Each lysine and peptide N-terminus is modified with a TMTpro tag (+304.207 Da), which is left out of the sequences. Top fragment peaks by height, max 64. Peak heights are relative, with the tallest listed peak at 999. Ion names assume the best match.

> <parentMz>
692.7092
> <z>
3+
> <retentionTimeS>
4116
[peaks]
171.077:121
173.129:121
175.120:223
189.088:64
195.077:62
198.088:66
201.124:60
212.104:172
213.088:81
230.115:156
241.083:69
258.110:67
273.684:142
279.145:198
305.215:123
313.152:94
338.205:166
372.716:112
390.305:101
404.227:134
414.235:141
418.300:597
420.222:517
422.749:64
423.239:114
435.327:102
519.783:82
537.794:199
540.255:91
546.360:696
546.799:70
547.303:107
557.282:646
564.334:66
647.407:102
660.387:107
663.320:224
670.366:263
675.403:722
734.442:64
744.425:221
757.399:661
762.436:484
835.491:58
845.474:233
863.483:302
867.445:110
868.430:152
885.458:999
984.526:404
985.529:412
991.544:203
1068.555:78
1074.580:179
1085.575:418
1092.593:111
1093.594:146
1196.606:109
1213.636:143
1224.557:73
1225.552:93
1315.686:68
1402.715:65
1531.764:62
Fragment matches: 171.077 (int. ST-H2O) | 173.129 (int. TV-CO) | 175.120 (y1) | 189.088 (int. ST) | 201.124 (int. TV) | 212.104 (int. TQ-H2O) | 230.115 (int. TQ) | 258.110 (int. QE) | 279.145 (y5 2+) | 305.215 (cleaved tag) | 390.305 (a1) | 418.300 (b1) | 420.222 (y4) | 540.255 (y5-NH3) | 546.360 (b2) | 557.282 (y5) | 647.407 (a3) | 670.366 (y6) | 675.403 (b3) | 734.442 (a4) | 744.425 (b4-H2O) | 757.399 (y7) | 762.436 (b4) | 835.491 (a5) | 845.474 (b5-H2O) | 863.483 (b5) | 867.445 (y8-H2O) | 868.430 (y8-NH3) | 885.458 (y8) | 984.526 (y9) | 985.529 (y9 M+1) | 991.544 (b6) | 1068.555 (y10-NH3) | 1074.580 (b7-H2O) | 1085.575 (y10) | 1092.593 (b7) | 1093.594 (b7 M+1) | 1196.606 (y11-NH3) | 1213.636 (y11)
Proposed peptide: LQESTQTVQSLHGSTR
Confidence in the match: firm
Modified residues: only the fixed ones
Molecular formula: C80[13C]7H147N25[15N]2O31
Theoretical neutral mass: 2075.0932 Da
Precursor error: +6.1 ppm
Backbone bonds with an ion: 13 of 15
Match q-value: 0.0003
Measured neutral mass: 2075.106 Da
Order not fixed by the main ion series: G13-T15

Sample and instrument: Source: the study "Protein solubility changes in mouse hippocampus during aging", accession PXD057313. The biological source of the sample is Mus musculus. Recorded for this sample: run type: fraction series; material: hippocampus; fraction: 40. Proteolytic enzyme: trypsin. Run on Orbitrap Exploris 480, fragmented with HCD.